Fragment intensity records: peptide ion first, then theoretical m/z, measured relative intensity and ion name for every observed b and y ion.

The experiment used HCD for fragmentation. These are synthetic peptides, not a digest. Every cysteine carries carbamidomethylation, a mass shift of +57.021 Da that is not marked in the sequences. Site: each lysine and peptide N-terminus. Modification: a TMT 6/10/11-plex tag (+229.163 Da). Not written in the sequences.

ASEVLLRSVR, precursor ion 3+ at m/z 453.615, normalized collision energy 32
175.119 44 y1
259.164 2 y4^2+
274.187 4 y2
301.207 5 b1
315.706 6 y5^2+
361.219 23 y3
372.248 3 y6^2+
388.239 11 b2
421.782 81 y7^2+
486.303 3 y8^2+
499.813 14 b7^2+
517.282 100 b3
529.819 18 y9^2+
543.329 19 b8^2+
592.864 30 b9^2+
616.350 80 b4
630.405 3 y5
729.434 30 b5
743.489 2 y6
842.518 3 b6
998.620 2 b7

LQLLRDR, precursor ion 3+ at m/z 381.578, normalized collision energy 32
175.119 100 y1
223.627 1 y3^2+
280.169 5 y4^2+
290.146 20 y2
336.711 4 y5^2+
343.254 43 b1
400.741 17 y6^2+
427.295 10 b5^2+
446.247 1 y3
471.313 76 b2
484.808 72 b6^2+
559.331 2 y4
584.397 28 b3
672.415 1 y5
697.481 4 b4

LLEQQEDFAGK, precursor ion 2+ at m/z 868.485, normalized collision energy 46
343.254 100 b1
376.276 14 y1
433.297 22 y2
456.338 39 b2
504.334 13 y3
585.381 33 b3
651.403 11 y4
713.440 10 b4
766.430 4 y5
841.498 4 b5
895.472 2 y6
970.541 2 b6
1085.568 7 b7

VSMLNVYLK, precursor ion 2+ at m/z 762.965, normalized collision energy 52
329.239 65 b1
376.276 30 y1
416.271 100 b2
489.360 9 y2
547.311 48 b3
652.423 6 y3
660.395 23 b4
774.438 24 b5
873.507 2 b6